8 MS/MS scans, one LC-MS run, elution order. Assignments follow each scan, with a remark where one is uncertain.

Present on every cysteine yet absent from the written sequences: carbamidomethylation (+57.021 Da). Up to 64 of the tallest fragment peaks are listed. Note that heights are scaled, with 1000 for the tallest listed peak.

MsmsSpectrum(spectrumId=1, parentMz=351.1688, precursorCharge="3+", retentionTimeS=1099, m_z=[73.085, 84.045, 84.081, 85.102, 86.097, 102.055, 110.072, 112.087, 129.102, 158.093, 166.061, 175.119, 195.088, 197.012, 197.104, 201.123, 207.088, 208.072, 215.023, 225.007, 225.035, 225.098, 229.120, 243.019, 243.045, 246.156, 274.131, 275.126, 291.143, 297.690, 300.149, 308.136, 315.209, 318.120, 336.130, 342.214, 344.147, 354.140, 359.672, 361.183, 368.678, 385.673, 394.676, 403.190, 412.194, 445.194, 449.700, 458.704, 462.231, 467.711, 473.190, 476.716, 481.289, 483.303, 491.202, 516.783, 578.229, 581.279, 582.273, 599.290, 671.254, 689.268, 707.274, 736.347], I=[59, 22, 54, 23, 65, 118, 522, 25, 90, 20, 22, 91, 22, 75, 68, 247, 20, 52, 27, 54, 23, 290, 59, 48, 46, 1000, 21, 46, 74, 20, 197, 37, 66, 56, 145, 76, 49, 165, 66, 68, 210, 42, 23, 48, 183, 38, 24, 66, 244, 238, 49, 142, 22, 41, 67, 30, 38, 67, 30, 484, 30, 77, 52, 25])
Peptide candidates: {"VESHHTDAR": 0.99}
Formula: C42H66N16O16 | Calculated mass: 1050.4843 Da
Ions assigned: 84.045 (imm E-H2O) | 102.055 (imm E) | 110.072 (imm H) | 112.087 (imm R-NH3) | 158.093 (y1-NH3) | 175.119 (y1) | 197.104 (int SH-CO) | 201.123 (a2) | 207.088 (int SH-H2O) | 225.098 (int SH) | 229.120 (b2) | 246.156 (y2) | 275.126 (int HH) | 291.143 (y5-H2O++) | 300.149 (y5++) | 336.130 (int ESH-H2O) | 354.140 (int ESH) | 359.672 (y6-H2O++) | 361.183 (y3) | 368.678 (y6++) | 403.190 (y7-H2O++) | 412.194 (y7++) | 462.231 (y4) | 467.711 (y8-H2O++) | 476.716 (y8++) | 491.202 (int ESHH) | 581.279 (y5-H2O) | 599.290 (y5) | 736.347 (y6)

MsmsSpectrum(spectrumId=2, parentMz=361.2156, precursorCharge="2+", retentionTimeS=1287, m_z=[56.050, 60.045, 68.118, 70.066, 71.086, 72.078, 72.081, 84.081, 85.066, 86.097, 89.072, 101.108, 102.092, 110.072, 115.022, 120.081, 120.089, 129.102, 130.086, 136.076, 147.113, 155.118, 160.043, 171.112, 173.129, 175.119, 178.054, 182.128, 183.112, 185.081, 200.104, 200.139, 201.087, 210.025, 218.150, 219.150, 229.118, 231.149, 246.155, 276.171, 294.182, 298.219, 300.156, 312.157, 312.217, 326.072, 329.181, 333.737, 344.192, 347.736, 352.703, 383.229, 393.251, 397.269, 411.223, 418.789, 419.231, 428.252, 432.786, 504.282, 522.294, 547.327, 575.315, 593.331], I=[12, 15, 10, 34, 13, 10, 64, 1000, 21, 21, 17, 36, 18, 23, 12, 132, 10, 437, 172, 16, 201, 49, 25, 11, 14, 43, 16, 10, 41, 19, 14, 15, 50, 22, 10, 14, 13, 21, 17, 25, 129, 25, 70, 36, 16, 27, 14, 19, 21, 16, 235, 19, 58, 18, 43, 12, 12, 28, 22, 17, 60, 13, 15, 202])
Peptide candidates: {"LGASVFK": 0.30}
Ions assigned: 60.045 (imm S) | 72.081 (imm V) | 84.081 (imm K-NH3) | 86.097 (imm L/I) | 101.108 (imm K) | 120.081 (imm F) | 129.102 (y1-H2O) | 130.086 (y1-NH3) | 147.113 (y1) | 171.112 (b2) | 276.171 (y2-H2O) | 294.182 (y2) | 329.181 (b4) | 352.703 (precursor-NH3++) | 393.251 (y3) | 428.252 (b5) | 547.327 (a6) | 575.315 (b6)

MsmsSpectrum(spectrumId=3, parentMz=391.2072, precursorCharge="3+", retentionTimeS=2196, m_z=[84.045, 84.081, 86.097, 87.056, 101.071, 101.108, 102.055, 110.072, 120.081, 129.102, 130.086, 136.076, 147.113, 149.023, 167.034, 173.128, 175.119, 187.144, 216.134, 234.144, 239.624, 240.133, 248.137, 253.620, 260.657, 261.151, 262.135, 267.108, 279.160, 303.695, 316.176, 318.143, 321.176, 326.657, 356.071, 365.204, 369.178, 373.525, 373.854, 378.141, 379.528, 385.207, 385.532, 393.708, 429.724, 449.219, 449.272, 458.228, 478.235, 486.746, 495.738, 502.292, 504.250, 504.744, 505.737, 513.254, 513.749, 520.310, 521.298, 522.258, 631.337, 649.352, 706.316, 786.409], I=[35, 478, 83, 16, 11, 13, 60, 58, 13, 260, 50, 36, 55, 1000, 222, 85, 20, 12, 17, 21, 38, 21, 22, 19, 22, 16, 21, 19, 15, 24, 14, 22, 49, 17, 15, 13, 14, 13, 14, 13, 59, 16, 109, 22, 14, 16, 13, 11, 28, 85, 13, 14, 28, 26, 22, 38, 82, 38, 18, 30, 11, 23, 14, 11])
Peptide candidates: {"KQEHEAKSSK": 0.99}
Formula: C48H82N16O18 | Calculated mass: 1170.5993 Da
Ions assigned: 84.045 (imm E-H2O) | 84.081 (imm K-NH3) | 101.071 (imm Q) | 101.108 (a1) | 102.055 (imm E) | 110.072 (imm H) | 120.081 (b2-H2O++) | 129.102 (y1-H2O) | 130.086 (y1-NH3) | 147.113 (y1) | 216.134 (y2-H2O) | 234.144 (y2) | 240.133 (b2-NH3) | 253.620 (b4-NH3++) | 260.657 (y5++) | 262.135 (b4++) | 316.176 (y6-H2O++) | 318.143 (b5-NH3++) | 321.176 (y3) | 326.657 (b5++) | 369.178 (b3-NH3) | 385.207 (precursor-H2O+++) | 385.532 (precursor-NH3+++) | 393.708 (y7++) | 449.219 (y8-H2O++) | 449.272 (y4) | 458.228 (y8++) | 502.292 (y5-H2O) | 504.250 (b9-H2O++) | 504.744 (b9-NH3++) | 513.254 (b9++) | 513.749 (y9-NH3++) | 520.310 (y5) | 522.258 (y9++) | 631.337 (y6-H2O) | 649.352 (y6) | 706.316 (b6-NH3) | 786.409 (y7)

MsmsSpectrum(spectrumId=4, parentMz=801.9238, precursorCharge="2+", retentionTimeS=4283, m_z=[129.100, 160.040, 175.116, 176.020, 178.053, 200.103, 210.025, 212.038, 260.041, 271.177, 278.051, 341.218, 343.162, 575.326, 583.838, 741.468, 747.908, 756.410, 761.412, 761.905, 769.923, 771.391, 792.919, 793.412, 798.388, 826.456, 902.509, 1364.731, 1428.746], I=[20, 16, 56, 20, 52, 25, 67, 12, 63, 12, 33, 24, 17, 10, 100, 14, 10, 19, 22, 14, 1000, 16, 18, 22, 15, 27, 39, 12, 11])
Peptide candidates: {"AQVNNRDM[+15.9949]SIAVLR": 0.60}
Ions assigned: 175.116 (y1) | 200.103 (b2) | 271.177 (a3) | 769.923 (precursor-CH4SO++) | 792.919 (precursor-H2O++) | 793.412 (precursor-NH3++) | 798.388 (b7) | 1364.731 (b13-CH4SO) | 1428.746 (b13)

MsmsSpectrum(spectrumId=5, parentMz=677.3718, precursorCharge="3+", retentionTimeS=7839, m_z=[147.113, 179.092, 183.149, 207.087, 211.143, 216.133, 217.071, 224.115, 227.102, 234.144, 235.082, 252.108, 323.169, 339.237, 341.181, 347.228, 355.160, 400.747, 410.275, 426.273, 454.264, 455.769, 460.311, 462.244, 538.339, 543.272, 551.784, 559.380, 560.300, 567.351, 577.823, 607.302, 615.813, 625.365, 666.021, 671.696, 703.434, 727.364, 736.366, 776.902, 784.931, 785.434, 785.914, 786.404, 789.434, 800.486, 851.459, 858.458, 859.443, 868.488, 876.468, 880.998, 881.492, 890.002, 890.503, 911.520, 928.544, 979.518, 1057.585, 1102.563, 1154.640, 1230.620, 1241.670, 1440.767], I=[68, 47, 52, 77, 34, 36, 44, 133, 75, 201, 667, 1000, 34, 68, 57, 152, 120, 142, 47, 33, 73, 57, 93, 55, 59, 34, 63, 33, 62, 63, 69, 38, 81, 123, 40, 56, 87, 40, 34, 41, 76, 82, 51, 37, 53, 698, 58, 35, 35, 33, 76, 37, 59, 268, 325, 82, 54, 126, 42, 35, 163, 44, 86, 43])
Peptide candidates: {"NHPIKAQSPEQPGSVILSK": 0.99}
Formula: C89H148N26O28 | Calculated mass: 2029.0956 Da
Ions assigned: 147.113 (y1) | 183.149 (int PI-CO) | 211.143 (int PI) | 216.133 (y2-H2O) | 224.115 (a2) | 227.102 (int PE) | 234.144 (y2) | 235.082 (b2-NH3) | 252.108 (b2) | 339.237 (int PIK) | 341.181 (int PGSV) | 347.228 (y3) | 355.160 (int PEQ) | 400.747 (y8++) | 410.275 (int PIKA) | 454.264 (int PGSVI) | 455.769 (y9-H2O++) | 460.311 (y4) | 462.244 (b4) | 543.272 (b10-NH3++) | 551.784 (b10++) | 559.380 (y5) | 567.351 (int PGSVIL) | 577.823 (y11++) | 607.302 (b11-NH3++) | 615.813 (b11++) | 625.365 (int PIKAQS) | 671.696 (precursor-NH3+++) | 703.434 (y7) | 727.364 (b14-H2O++) | 736.366 (b14++) | 776.902 (b15-H2O++) | 784.931 (y15++) | 785.434 (y15++ 13C) | 789.434 (b7) | 800.486 (y8) | 858.458 (b8-H2O) | 859.443 (b8-NH3) | 876.468 (b8) | 880.998 (y17-H2O++) | 881.492 (y17-NH3++) | 890.002 (y17++) | 890.503 (y17++ 13C) | 911.520 (y9-NH3) | 928.544 (y9) | 1057.585 (y10) | 1102.563 (b10) | 1154.640 (y11) | 1230.620 (b11) | 1241.670 (y12) | 1440.767 (y14)

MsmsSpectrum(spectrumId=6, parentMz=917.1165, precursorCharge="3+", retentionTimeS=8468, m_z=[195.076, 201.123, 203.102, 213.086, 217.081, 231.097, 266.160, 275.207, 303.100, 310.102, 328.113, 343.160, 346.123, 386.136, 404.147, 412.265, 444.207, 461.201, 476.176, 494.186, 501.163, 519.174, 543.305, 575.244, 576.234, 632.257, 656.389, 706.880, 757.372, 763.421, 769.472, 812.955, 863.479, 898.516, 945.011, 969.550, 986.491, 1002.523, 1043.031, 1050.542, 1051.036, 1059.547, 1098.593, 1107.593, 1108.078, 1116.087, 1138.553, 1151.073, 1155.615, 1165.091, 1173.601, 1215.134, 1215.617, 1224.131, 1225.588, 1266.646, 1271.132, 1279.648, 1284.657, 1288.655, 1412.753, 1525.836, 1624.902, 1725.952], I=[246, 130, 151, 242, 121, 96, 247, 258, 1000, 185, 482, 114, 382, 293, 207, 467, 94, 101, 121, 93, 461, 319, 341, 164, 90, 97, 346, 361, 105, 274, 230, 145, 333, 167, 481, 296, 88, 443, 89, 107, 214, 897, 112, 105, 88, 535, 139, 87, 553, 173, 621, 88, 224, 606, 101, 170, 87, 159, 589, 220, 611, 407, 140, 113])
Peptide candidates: {"[+42.0106]-METDLNDYTVIKEGEAEILMHKK": 0.99}
Formula: C119H193N29O41S2 | Calculated mass: 2748.3350 Da
Ions assigned: 201.123 (int TV) | 203.102 (int ET-CO) | 213.086 (int ET-H2O) | 217.081 (int TD) | 231.097 (int ET) | 266.160 (int HK) | 275.207 (y2) | 303.100 (b2) | 328.113 (int ETD-H2O) | 343.160 (int DLN) | 346.123 (int ETD) | 386.136 (b3-H2O) | 404.147 (b3) | 412.265 (y3) | 444.207 (int TDLN) | 494.186 (int NDYT) | 501.163 (b4-H2O) | 519.174 (b4) | 543.305 (y4) | 632.257 (b5) | 656.389 (y5) | 706.880 (y12++) | 763.421 (y13++) | 769.472 (y6) | 812.955 (y14++) | 863.479 (y15++) | 898.516 (y7) | 945.011 (y16++) | 969.550 (y8) | 1002.523 (y17++) | 1050.542 (y18-H2O++) | 1051.036 (y18-NH3++) | 1059.547 (y18++) | 1098.593 (y9) | 1116.087 (y19++) | 1155.615 (y10) | 1165.091 (y20-NH3++) | 1173.601 (y20++) | 1215.617 (y21-NH3++) | 1224.131 (y21++) | 1266.646 (y11-H2O) | 1279.648 (y22-H2O++) | 1284.657 (y11) | 1288.655 (y22++) | 1412.753 (y12) | 1525.836 (y13) | 1624.902 (y14) | 1725.952 (y15)

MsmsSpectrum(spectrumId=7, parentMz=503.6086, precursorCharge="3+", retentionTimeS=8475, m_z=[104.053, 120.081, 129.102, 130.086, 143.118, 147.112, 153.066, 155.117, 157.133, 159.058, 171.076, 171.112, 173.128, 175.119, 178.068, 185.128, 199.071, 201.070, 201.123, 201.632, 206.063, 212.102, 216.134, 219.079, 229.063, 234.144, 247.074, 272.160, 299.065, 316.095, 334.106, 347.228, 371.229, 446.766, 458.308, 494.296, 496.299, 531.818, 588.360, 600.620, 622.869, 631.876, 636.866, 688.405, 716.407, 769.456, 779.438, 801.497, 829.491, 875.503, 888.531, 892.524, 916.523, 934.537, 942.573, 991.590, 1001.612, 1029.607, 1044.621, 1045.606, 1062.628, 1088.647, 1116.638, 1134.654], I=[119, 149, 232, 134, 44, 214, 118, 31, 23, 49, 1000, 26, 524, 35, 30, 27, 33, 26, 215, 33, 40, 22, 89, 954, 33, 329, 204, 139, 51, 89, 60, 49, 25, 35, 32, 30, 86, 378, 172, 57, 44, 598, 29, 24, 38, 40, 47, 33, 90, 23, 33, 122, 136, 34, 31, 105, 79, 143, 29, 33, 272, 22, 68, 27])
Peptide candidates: {"DMSIAVLREFLSK": 0.99}
Formula: C67H113N17O20S | Calculated mass: 1507.8069 Da
Ions assigned: 104.053 (imm M) | 120.081 (imm F) | 129.102 (y1-H2O) | 130.086 (y1-NH3) | 143.118 (int AV-CO) | 147.112 (y1) | 157.133 (int IA-CO) | 171.112 (int AV) | 173.128 (int SI-CO) | 185.128 (int IA) | 201.123 (int SI) | 216.134 (y2-H2O) | 219.079 (a2) | 229.063 (b2-H2O) | 234.144 (y2) | 247.074 (b2) | 272.160 (int SIA) | 316.095 (b3-H2O) | 334.106 (b3) | 347.228 (y3) | 371.229 (int SIAV) | 446.766 (y7++) | 494.296 (y4) | 496.299 (y8++) | 531.818 (y9++) | 588.360 (y10++) | 622.869 (y11-H2O++) | 631.876 (y11++) | 779.438 (y6) | 875.503 (y7-NH3) | 892.524 (y7) | 991.590 (y8) | 1044.621 (y9-H2O) | 1045.606 (y9-NH3) | 1062.628 (y9)

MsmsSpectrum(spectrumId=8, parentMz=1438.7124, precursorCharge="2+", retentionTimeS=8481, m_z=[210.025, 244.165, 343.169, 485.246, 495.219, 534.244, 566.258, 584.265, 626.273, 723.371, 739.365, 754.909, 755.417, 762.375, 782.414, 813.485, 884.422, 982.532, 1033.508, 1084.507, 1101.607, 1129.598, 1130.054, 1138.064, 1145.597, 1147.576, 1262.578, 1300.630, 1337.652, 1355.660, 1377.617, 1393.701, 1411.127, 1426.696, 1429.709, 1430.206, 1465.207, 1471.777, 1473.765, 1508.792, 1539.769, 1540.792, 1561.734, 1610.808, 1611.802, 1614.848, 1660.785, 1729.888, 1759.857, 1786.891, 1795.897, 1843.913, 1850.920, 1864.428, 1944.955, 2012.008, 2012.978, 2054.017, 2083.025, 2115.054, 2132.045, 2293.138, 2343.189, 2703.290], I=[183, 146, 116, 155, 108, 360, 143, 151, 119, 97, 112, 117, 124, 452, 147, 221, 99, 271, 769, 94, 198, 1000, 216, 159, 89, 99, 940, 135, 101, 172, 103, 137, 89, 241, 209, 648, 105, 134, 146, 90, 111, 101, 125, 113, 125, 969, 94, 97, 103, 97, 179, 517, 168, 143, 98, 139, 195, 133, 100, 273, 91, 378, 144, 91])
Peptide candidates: {"YAREIEGIGQVVALDNDLASVEACQR": 0.90}
Formula: C121H198N36O43S | Calculated mass: 2875.4134 Da
Ions assigned: 534.244 (y4) | 762.375 (b6) | 1033.508 (y9) | 1262.578 (y11) | 1377.617 (y12) | 1429.709 (precursor-H2O++) | 1430.206 (precursor-NH3++) | 1561.734 (y14) | 1614.848 (b15) | 1660.785 (y15) | 1759.857 (y16) | 1843.913 (b17) | 1944.955 (y18) | 2115.054 (b20) | 2343.189 (b22)

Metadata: Proteins were proteolysed with trypsin. The experiment used Q Exactive as its mass spectrometer.